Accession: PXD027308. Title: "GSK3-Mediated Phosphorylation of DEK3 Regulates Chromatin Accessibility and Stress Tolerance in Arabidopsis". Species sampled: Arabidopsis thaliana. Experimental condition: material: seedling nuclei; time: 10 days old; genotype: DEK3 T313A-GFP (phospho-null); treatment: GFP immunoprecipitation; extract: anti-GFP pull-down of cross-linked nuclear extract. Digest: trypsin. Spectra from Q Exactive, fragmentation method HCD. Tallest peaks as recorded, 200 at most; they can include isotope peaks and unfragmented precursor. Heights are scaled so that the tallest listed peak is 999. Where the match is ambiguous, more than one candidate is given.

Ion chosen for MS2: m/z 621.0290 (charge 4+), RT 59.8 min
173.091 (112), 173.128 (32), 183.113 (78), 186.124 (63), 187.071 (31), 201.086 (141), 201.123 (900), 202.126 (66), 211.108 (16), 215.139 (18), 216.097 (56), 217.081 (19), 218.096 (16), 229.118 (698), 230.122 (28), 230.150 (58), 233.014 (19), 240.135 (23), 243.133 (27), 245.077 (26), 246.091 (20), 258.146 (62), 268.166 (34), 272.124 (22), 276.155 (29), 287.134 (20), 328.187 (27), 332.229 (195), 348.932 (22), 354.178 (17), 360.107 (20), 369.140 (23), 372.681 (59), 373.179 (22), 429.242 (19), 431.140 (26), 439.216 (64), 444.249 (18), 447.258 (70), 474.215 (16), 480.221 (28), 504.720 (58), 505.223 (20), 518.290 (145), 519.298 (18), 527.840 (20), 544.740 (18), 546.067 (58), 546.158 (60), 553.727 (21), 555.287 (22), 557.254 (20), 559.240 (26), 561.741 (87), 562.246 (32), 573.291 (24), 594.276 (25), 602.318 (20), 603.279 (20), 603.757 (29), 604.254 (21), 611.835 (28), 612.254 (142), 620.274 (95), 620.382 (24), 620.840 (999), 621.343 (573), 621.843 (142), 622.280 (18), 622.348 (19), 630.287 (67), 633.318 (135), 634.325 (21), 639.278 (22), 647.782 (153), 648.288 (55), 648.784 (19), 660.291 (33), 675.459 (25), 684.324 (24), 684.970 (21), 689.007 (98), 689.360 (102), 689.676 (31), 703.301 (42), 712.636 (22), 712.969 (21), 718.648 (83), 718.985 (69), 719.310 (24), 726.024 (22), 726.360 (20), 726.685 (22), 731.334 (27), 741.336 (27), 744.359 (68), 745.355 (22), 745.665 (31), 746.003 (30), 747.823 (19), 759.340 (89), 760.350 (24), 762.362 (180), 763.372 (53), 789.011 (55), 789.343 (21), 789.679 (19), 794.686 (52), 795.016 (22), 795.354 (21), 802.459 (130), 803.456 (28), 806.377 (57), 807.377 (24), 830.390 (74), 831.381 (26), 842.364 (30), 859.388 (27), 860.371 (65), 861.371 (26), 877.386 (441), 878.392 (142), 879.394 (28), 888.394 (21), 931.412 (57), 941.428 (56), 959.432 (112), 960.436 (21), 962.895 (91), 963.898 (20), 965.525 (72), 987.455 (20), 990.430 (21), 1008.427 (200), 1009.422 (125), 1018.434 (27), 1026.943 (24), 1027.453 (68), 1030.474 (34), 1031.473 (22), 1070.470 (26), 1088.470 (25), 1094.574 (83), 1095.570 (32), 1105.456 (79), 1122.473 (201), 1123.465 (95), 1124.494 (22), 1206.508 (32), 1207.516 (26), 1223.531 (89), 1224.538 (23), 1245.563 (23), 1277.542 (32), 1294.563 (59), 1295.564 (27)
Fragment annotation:
* 173.091 = AT internal
* 186.124 = GK internal
* 187.071 = EG internal
* 201.086 = Q[Deamidated]A internal
* 201.123 = a2
* 202.126 = a2 isotope
* 211.108 = b2-H2O
* 216.097 = TN internal
* 217.081 = DE-CO internal
* 218.096 = NM-CO internal
* 229.118 = b2
* 230.122 = b2 isotope
* 230.150 = TK internal
* 245.077 = DE internal
* 246.091 = NM internal
* 272.124 = AEA internal
* 287.134 = ATN internal
* 328.187 = b3
* 332.229 = y3
* 372.681 = y7-H2O++
* 373.179 = y7-H2O++ isotope
* 429.242 = b4
* 431.140 = DEGQ[Deamidated] internal
* 444.249 = VTKD internal
* 447.258 = y4
* 504.720 = y9++
* 505.223 = y9++ isotope
* 518.290 = y5
* 519.298 = y5 isotope
* 561.741 = y10++
* 562.246 = y10++ isotope
* 594.276 = b11++
* 603.757 = y11-NH3++
* 604.254 = y11-NH3++ isotope
* 612.254 = y11++
* 633.318 = y6
* 634.325 = y6 isotope
* 639.278 = y12-NH3++
* 647.782 = y12++
* 648.288 = y12++ isotope
* 648.784 = y12++ 2nd isotope
* 684.970 = y19+++
* 703.301 = y13-H2O++
* 718.648 = y20+++
* 718.985 = y20+++ isotope
* 744.359 = y7-H2O
* 747.823 = y14++
* 762.362 = y7
* 763.372 = y7 isotope
* 794.686 = y22+++
* 795.016 = y22+++ isotope
* 795.354 = y22+++ 2nd isotope
* 859.388 = y8-H2O
* 860.371 = b16++
* 877.386 = y8
* 878.392 = y8 isotope
* 879.394 = y8 2nd isotope
* 962.895 = y18++
* 987.455 = b9
* 990.430 = y9-H2O
* 1008.427 = y9
* 1009.422 = y9 isotope
* 1018.434 = y19-NH3++
* 1026.943 = y19++
* 1105.456 = y10-NH3
* 1122.473 = y10
* 1206.508 = y11-NH3
* 1207.516 = y11-NH3 isotope
* 1223.531 = y11
* 1224.538 = y11 isotope
* 1277.542 = y12-NH3
* 1294.563 = y12
* 1295.564 = y12 isotope
Likeliest peptide: VEVTKDEGQ[Deamidated]AEATNMDEDADGKK, 90%
Modifications: deamidation on Q9
Precursor error: +0.3 ppm
Share of listed intensity explained: 56%
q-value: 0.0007
Measured neutral mass: 2480.087 Da
Order taken from the database: D6-Q9, A10-E11, G21-K23